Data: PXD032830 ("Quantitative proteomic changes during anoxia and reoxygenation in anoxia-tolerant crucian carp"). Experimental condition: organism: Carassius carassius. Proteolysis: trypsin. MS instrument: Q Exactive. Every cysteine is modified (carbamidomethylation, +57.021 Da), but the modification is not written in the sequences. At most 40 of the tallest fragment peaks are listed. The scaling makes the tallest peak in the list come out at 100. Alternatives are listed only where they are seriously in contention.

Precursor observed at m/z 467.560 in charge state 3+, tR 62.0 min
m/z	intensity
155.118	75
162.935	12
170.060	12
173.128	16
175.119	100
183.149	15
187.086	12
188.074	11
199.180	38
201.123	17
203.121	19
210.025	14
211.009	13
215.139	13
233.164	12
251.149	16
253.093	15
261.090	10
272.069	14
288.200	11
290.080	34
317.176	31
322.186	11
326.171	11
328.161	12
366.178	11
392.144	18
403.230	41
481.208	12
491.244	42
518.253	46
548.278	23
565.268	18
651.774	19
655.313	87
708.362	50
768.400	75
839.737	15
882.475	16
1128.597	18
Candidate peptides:
1) IMDCIIHDIDR - near certain
Mods: only the fixed ones | Molecular formula: C58H97N17O19S2 | Calculated mass: 1399.6588 Da | Matched intensity: 36% | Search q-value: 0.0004 | Neutral mass: 1399.658 Da
Marked peaks:
175.119 → y1
328.161 → y5++
366.178 → internal IHD
403.230 → y3
518.253 → y4
655.313 → y5
768.400 → y6